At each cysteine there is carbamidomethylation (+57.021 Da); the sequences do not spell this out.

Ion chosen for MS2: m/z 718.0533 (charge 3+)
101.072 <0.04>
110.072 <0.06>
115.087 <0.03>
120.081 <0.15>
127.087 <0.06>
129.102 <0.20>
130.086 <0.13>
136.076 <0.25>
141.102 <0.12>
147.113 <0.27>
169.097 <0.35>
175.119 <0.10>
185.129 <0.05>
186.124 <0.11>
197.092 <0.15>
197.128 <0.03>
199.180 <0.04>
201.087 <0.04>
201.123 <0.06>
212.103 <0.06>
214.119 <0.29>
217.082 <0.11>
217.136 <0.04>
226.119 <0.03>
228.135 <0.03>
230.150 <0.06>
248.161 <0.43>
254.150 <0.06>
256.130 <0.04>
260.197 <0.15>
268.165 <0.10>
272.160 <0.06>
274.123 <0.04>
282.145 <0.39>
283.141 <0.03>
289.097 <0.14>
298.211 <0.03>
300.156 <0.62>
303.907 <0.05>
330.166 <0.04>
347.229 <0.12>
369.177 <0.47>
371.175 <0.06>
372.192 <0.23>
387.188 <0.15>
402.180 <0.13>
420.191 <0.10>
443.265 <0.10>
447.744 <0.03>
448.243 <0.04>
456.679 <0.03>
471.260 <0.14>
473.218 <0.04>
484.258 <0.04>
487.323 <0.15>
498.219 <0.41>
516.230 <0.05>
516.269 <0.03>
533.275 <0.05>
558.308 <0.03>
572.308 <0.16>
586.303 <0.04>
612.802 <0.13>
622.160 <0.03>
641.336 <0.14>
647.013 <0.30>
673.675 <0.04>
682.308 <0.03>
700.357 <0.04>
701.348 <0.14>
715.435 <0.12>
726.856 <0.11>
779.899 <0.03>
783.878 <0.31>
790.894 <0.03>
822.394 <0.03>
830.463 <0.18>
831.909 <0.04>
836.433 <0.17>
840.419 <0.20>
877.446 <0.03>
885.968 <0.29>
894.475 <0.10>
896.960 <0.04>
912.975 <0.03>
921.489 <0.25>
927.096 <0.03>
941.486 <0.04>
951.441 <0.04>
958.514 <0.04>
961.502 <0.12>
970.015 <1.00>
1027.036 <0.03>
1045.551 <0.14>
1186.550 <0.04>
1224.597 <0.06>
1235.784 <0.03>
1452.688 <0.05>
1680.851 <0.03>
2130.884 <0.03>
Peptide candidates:
  VNPAVIRN[Deamidated]NQSQDLDNLIK (speculative, 35%)
  VNPAVIRNN[Deamidated]QSQDLDNLIK (speculative, 35%)
  VNPAVIRNNQ[Deamidated]SQDLDNLIK (speculative, 30%)
Same sequence; the site is what is uncertain.
Fragment ions (best match):
- y17++, 970.015
- y17+++, 647.013
- y15++, 885.968
- b2, 214.119
- y1, 147.113
- y16++, 921.489
- y1-H2O, 129.102
- y7, 830.463
- y14++, 836.433
- y2, 260.197
- b2-NH3, 197.092
- y4, 487.323
- y9, 1045.551
- y1-NH3, 130.086
- y6, 715.435
- y17-NH3++, 961.502
- a2, 186.124
- int. PAV, 268.165
- y8-NH3, 941.486
- Q immonium, 101.072
- y8, 958.514
- y13++, 779.899
- y18++, 1027.036
- y16-NH3++, 912.975
- int. NPA, 283.141

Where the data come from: Species of origin: Homo sapiens. Digestion enzyme: trypsin. How were the ions fragmented? By HCD.